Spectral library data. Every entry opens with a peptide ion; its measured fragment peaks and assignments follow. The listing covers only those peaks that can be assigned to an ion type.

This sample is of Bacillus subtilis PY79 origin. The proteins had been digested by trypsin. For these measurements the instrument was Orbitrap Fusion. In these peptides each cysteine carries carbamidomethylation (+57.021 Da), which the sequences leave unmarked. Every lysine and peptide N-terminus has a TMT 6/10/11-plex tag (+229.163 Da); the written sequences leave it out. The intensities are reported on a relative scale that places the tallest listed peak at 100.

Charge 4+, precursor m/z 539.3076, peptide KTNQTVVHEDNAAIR
#1 1031.633 100 <b5>
#2 1130.696 86 <b6>
#3 1229.775 51 <b7>
#4 788.392 39 <y7>
#5 925.452 38 <y8>
#6 110.071 36 <imm H>
#7 930.579 29 <b4>
#8 1003.632 25 <a5>
#9 1102.701 24 <a6>
#10 1013.617 23 <b5-H2O>
#11 544.322 23 <y5>
#12 659.349 22 <y6>
#13 802.516 16 <b3>
#14 1112.685 14 <b6-H2O>
#15 902.584 14 <a4>
#16 1610.893 14 <b10>
#17 1724.936 12 <b11>
#18 175.119 10 <y1>
#19 230.171 8 <cleaved tag>
#20 1795.971 7 <b12>
#21 1024.521 6 <y9>
#22 430.278 6 <y4>
#23 1201.770 5 <a7>
#24 1366.824 4 <b8>
#25 359.241 3 <y3>
#26 559.433 3 <a1>
#27 587.429 3 <b1>
#28 770.384 3 <y7-H2O>
#29 382.137 2 <internal-HED>
#30 271.177 2 <y2-NH3>
#31 267.109 2 <internal-HE>
#32 158.093 2 <y1-NH3>
#33 660.481 2 <a2>
#34 774.524 2 <a3>
#35 239.114 2 <internal-HE-CO>
#36 344.742 2 <b2++>
#37 372.152 1 <internal-DNAA>
Conf.: 99%

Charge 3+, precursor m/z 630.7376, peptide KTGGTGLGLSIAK
#1 1890.205 100 <parent>
#2 1130.693 98 <b8>
#3 230.171 85 <cleaved tag>
#4 960.591 65 <b6>
#5 447.314 53 <y2>
#6 376.277 49 <y1>
#7 1243.770 43 <b9>
#8 1045.684 43 <a7>
#9 1073.672 38 <b7>
#10 647.431 36 <y4>
#11 1330.815 34 <b10>
#12 903.574 21 <b5>
#13 1312.804 21 <b10-H2O>
#14 817.537 20 <y6>
#15 1215.784 19 <a9>
#16 560.399 17 <y3>
#17 688.476 12 <b2>
#18 932.595 10 <a6>
#19 875.574 10 <a5>
#20 760.515 8 <y5>
#21 587.430 8 <b1>
#22 559.435 8 <a1>
#23 429.304 6 <y2-H2O>
#24 613.389 5 <b9-H2O++>
Conf.: 99%